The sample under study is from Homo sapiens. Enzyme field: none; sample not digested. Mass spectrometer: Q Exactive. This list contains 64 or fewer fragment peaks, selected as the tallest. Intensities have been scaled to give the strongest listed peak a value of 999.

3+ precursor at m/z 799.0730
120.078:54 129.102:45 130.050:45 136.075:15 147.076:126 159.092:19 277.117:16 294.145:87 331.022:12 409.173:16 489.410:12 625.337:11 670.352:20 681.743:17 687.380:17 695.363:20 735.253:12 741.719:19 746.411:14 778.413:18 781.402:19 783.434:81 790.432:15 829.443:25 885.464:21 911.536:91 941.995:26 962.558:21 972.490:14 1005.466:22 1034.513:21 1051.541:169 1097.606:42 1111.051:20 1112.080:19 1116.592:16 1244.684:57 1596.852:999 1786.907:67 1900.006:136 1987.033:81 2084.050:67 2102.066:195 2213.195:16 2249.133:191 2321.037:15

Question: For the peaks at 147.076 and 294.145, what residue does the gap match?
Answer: The residue matching the gap of 147.069 is phenylalanine (F), residue mass 147.068.

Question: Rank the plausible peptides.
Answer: SPRDITLKWFKNGNELSDFQ (0.99)

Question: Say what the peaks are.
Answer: 130.050: y1-NH3, 147.076: y1, 159.092: imm(W), 277.117: y2-NH3, 294.145: y2, 409.173: y3, 670.352: b6, 783.434: b7, 829.443: b14 2+, 911.536: b8, 941.995: b16-NH3 2+, 1051.541: b18 2+, 1097.606: b9, 1244.684: b10, 1786.907: b15, 1900.006: b16, 1987.033: b17, 2084.050: b18-H2O, 2102.066: b18, 2249.133: b19

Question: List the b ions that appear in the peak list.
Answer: b6, b7, b8, b9, b10, b14, b15, b16, b17, b18 and b19.

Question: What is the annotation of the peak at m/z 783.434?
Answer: The peak at m/z 783.434 is the ion b7, which here means the first 7 residues (SPRDITL), charge 1+.

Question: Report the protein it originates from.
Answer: Signal-regulatory protein gamma (SIRPG, Q9P1W8), residues 174 to 193; number of other genes with the same peptide: 2.